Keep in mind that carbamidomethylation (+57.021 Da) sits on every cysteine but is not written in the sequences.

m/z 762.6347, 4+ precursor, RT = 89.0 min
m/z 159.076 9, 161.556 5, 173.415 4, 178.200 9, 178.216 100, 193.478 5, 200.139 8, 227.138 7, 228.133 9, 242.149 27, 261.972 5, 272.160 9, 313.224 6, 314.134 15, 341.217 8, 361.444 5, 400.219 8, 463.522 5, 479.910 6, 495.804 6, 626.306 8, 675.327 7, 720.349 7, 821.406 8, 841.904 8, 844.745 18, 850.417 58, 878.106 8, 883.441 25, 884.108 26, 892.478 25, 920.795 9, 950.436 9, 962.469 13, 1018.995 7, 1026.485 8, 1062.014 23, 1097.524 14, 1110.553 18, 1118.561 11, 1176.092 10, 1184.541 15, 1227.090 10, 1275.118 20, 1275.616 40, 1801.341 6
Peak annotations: 159.076 b2; 200.139 y2-18; 272.160 b3; 314.134 internal PTD; 341.217 internal IQV; 400.219 b4; 850.417 y22^3; 883.441 y23^3; 892.478 y8; 962.469 y16^2; 1062.014 y18^2; 1110.553 y10; 1118.561 y19^2; 1275.118 y22^2; 1275.616 y22^2 isotope
Interpretation: SAIQVPTDLAQK[+114.0429]FADTHSMPLFETSAK
P(correct): 0.90
Other possibilities: n/a
PTMs: a diglycine remnant of ubiquitin on K12 | Formula: C134H211N35O44S | Intensity explained: 43% | Backbone bonds with an ion: 9 of 26 | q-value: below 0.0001 | Protein: Ras-related protein Rab-33B (RAB33B, Q9H082) | Position in protein: 154-180 | Organism: Homo sapiens | Neutral mass: 3046.510 Da | Order not shown by the fragments: S1-A2, P6-D8, A10-Q11, K12-H17, S18-M19, P20-K27

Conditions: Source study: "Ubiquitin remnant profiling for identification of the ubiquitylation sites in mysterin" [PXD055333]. The sample comes from Homo sapiens. The sample: strain: HEK293T; material: cells; genotype: mysterin ATPase mutant (K2426A/K2775A) overexpression; extract: K-ε-GG ubiquitin remnant peptide enrichment. Enzyme used for proteolysis: trypsin. These are HCD spectra acquired on Orbitrap Fusion Lumos.